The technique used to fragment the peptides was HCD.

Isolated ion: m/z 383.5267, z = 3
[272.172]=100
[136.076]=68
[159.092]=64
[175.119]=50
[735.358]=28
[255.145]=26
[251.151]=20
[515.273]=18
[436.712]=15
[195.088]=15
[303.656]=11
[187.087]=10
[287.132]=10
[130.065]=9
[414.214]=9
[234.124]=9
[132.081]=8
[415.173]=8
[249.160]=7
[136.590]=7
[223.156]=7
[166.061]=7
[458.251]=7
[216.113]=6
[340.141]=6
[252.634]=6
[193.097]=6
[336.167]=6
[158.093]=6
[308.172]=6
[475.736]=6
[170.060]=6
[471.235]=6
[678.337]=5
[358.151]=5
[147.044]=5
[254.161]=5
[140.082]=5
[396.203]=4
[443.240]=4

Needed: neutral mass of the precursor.
The neutral mass is 1147.558 Da, from (m/z − 1.00728) × 3.

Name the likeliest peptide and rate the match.
YLHGYGWPR
ID confidence: firm

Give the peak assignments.
  136.076 imm Y
  136.590 y_2(2+)
  158.093 y_1-NH3
  159.092 imm W
  175.119 y_1
  195.088 internal HG
  223.156 internal LH-CO
  249.160 a_2
  251.151 internal LH
  254.161 y_2-H2O
  255.145 y_2-NH3
  272.172 y_2
  308.172 internal LHG
  358.151 internal HGY
  396.203 b_3-H2O
  414.214 b_3
  415.173 internal HGYG
  436.712 y_7(2+)
  443.240 a_4
  458.251 y_3
  471.235 b_4
  515.273 y_4
  678.337 y_5
  735.358 y_6

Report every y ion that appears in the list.
y1, y2, y3, y4, y5, y6 and y7.

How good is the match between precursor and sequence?
By calculation the m/z is 383.5260, which means an error of +1.7 ppm.